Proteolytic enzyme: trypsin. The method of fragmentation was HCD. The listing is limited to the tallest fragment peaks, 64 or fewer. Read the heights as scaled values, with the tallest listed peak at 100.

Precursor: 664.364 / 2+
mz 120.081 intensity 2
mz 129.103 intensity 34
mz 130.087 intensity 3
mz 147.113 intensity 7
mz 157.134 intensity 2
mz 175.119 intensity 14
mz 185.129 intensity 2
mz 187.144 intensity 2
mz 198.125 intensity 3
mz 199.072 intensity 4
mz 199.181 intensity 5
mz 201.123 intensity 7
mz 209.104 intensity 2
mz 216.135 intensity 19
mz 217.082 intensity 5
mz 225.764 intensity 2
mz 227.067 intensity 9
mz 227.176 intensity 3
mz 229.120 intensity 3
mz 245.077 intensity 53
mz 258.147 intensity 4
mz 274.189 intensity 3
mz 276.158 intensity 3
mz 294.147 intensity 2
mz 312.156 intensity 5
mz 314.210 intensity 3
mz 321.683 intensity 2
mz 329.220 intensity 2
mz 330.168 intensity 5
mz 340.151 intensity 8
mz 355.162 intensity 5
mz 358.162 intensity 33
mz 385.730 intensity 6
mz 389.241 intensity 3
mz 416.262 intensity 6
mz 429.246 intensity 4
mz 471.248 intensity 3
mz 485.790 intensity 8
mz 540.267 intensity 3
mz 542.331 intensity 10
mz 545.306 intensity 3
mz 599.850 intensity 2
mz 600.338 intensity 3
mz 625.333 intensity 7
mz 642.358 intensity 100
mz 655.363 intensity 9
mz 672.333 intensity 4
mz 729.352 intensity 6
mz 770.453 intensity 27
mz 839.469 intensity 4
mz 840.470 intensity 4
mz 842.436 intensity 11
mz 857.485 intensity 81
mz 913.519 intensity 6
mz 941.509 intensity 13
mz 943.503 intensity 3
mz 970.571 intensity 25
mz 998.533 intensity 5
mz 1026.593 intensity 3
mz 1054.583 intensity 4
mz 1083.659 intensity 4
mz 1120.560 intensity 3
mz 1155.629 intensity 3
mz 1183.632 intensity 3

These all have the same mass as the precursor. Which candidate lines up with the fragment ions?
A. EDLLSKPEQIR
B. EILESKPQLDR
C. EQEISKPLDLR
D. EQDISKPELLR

A, namely EDLLSKPEQIR.

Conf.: high, 99%
Fragment annotation: y5 642.358; y7 857.485; b2 245.077; b3 358.162; y6 770.453; y8 970.571; int. SK 216.135; y1 175.119; y9²⁺ 542.331; b2-H2O 227.067; precursor-H2O²⁺ 655.363; b3-H2O 340.151; y8²⁺ 485.790; y5-NH3 625.333; int. LS 201.123; y3 416.262; y6²⁺ 385.730; int. LL-CO 199.181; int. PEQ 355.162; a2 217.082; a3 330.168; y7²⁺ 429.246; y7-H2O 839.469; y9 1083.659; int. SK-H2O 198.125; y4 545.306; int. LL 227.176; b4 471.248; b5-H2O 540.267; int. LLS 314.210; int. DL 229.120; y10²⁺ 599.850; int. LSK 329.220; y5²⁺ 321.683